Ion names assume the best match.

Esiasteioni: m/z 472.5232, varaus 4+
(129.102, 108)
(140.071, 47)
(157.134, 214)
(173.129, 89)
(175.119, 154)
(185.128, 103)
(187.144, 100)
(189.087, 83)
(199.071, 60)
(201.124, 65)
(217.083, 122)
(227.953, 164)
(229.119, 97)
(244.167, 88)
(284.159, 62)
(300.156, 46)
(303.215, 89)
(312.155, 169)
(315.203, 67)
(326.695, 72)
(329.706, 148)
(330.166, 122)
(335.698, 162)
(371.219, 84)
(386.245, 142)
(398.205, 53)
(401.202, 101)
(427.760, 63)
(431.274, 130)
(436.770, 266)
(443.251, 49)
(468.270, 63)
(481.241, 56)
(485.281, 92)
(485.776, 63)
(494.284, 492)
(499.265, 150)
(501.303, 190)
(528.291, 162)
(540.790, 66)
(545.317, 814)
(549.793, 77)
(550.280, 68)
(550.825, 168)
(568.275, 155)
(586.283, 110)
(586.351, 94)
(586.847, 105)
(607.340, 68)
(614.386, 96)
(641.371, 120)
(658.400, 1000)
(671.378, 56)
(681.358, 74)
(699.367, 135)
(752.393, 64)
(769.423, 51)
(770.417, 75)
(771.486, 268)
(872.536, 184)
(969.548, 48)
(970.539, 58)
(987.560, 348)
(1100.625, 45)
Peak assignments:
658.400,y5
545.317,y4
494.284,y8^2
987.560,y8
771.486,y6
436.770,y7^2
157.134,internal IA-CO
872.536,y7
550.825,y9^2
528.291,y4-NH3
175.119,y1
499.265,b10-H2O^2
329.706,y5^2
386.245,y6^2
699.367,b7-NH3
431.274,y3
641.371,y5-NH3
586.283,b6-NH3
185.128,internal IA
401.202,internal AIDT
229.119,internal ID
485.281,y8-H2O^2
303.215,y2
173.129,internal SI-CO
189.087,internal TS
549.793,b11-H2O^2
550.280,b11-NH3^2
201.124,internal SI
485.776,y8-NH3^2
468.270,parent-NH3^4
970.539,y8-NH3
398.205,b4-NH3
769.423,b8-H2O
969.548,y8-H2O
300.156,internal AID
Suggested sequence: QTGKTSIAIDTIINQKR
Estimated probability: 0.99
Modified residues: none
Chemical formula: C80H143N25O27
Calculated monoisotopic mass: 1886.0585 Da
Error: +2.7 ppm
Backbone bonds with an ion: 9 of 16
Likely co-fragmented peptide: ESLLSVAPK, charge 2, m/z 472.28; its peaks: b2 217.083, y2 244.167, y3 315.203, b3 330.166, b4 443.251, y5 501.303, y6 614.386

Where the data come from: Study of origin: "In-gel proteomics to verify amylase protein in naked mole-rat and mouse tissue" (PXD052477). Species in the dataset: Mus musculus and Heterocephalus glaber. Conditions of this sample: extract: in-gel tryptic digest. Proteins were subjected to digestion with trypsin. Acquisition details: instrument Orbitrap Exploris 480, fragmentation HCD.